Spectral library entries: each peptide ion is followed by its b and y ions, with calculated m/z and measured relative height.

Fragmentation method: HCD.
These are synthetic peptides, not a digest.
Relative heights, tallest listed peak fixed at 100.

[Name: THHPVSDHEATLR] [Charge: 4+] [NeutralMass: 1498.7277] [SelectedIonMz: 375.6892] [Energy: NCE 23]
mz	rel_int	ion
175.119	10	y1
188.590	9	b3^2
195.129	2	y3^2
239.114	19	b2
286.651	4	b5^2
288.203	6	y2
304.475	18	b8^3
347.490	31	b9^3
363.698	13	y6^2
375.528	100	y10^3
387.680	6	b7^2
389.251	21	y3
421.212	8	y7^2
456.210	13	b8^2
460.288	26	y4
464.728	26	y8^2
466.901	17	y12^3
514.262	10	y9^2
520.731	1	b9^2
562.788	10	y10^2
589.330	10	y5
774.353	3	b7
928.448	1	y8

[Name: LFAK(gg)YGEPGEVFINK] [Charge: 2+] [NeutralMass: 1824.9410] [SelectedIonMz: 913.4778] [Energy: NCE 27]
mz	rel_int	ion
147.113	4	y1
261.156	46	y2
332.197	6	b3
374.240	13	y3
521.308	25	y4
574.335	27	b4
620.377	9	y5
737.398	23	b5
747.883	20	y12^2
783.402	23	y13^2
794.420	6	b6
806.441	4	y7
856.936	12	y14^2
903.493	100	y8
923.462	29	b7
1032.536	11	y9
1089.557	68	y10
1206.579	4	b10
1252.621	78	y11
1305.647	8	b11
1452.716	5	b12
1494.759	6	y12
1565.800	10	y13

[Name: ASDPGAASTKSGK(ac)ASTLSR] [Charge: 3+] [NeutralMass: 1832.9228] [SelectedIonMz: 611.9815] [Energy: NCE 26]
mz	rel_int	ion
159.076	4	b2
274.103	6	b3
428.178	2	b5
499.215	8	b6
538.807	2	y10^2
563.315	6	y5
570.252	4	b7
589.330	4	y11^2
632.846	26	y12^2
634.352	6	y6
668.365	50	y13^2
703.884	18	y14^2
732.394	38	y15^2
780.921	100	y16^2
838.434	16	y17^2
861.479	2	y8
881.950	4	y18^2
948.511	4	y9

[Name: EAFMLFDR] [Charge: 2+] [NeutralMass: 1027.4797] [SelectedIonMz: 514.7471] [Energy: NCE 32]
mz	rel_int	ion
175.119	25	y1
201.087	22	b2
275.653	1	y4^2
290.146	13	y2
341.173	2	y5^2
348.155	10	b3
414.707	2	y6^2
437.214	66	y3
550.298	100	y4
681.339	63	y5
828.407	40	y6
899.444	4	y7